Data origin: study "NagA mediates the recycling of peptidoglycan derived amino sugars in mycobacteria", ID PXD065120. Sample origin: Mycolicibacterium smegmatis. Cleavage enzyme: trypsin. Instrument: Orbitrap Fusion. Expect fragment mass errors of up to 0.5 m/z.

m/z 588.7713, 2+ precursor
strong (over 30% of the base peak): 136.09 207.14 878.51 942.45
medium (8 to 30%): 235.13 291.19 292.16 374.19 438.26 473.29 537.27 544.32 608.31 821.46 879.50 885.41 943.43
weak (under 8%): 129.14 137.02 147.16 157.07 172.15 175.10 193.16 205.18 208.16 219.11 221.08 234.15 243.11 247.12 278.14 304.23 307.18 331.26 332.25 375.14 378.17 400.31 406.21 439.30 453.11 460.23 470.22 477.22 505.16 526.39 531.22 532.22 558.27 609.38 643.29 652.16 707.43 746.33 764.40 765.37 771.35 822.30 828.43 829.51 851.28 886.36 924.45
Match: AYGGGYAVM[Oxidation]GSK (prob. 99%)
Modified residues: oxidation on M9; Molecular formula: C51H77N13O17S; Intensity explained: 67%; Bonds covered: 10 of 11; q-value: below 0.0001; Protein's organism: Mycolicibacterium smegmatis; Precursor neutral mass: 1175.528 Da; Order not fixed by the main ion series: A1-Y2
Interpreted peaks:
y1 147.16
y2 234.15
y3 291.19
y4 438.26
y5 537.27
y6 608.31
y7 771.35
y8 828.43
y9 885.41
y10 942.45
b2 235.13
b3 292.16
b5 406.21
b9 886.36
b10 943.43
y1-H2O 129.14
y10-H2O 924.45
y11-H2O 2+ 544.32
b4-H2O 331.26
a2 207.14
a5 378.17
imm(Y) 136.09
y4 13C 439.30
y6 13C 609.38
y8 13C 829.51